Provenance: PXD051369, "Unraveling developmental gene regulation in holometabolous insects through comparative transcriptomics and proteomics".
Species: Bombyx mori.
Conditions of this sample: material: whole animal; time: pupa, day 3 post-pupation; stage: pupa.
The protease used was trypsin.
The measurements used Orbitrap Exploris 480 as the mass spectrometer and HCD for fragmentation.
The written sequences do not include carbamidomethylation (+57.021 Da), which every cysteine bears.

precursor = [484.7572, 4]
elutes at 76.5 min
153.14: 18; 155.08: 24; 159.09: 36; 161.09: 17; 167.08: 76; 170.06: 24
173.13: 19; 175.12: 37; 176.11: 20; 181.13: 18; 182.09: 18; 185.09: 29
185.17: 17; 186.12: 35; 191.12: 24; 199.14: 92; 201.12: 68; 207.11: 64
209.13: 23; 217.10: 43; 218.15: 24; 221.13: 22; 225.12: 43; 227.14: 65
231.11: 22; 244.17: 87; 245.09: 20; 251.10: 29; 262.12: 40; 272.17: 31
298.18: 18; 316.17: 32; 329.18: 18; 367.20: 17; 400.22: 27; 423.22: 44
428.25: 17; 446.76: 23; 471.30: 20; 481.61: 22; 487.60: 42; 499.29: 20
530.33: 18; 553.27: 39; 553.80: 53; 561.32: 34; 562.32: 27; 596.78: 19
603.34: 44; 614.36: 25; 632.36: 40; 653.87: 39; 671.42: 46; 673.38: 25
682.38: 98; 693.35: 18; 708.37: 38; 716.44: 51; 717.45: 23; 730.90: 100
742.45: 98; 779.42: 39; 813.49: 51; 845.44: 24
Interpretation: FNVDPGTVVDRDIVHPR
Certainty: confident
Alternative assignments: n/a
Theoretical neutral mass: 1934.9963 Da | Precursor mass error: +1.8 ppm | Explained intensity: 26% | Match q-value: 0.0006 | Precursor neutral mass: 1935.000 Da | Order taken from the database: F1-N2, V3-D4, V9-D10, R11-H15
Peak annotations: 175.12 [y1]; 245.09 [b2-NH3]; 262.12 [b2]; 272.17 [y2]; 298.18 [y7³⁺]; 446.76 [y7²⁺]; 487.60 [y13³⁺]; 553.80 [y9²⁺]; 603.34 [y10²⁺]; 653.87 [y11²⁺]; 673.38 [y12-H2O²⁺]; 682.38 [y12²⁺]; 730.90 [y13²⁺]; 779.42 [y14-H2O²⁺]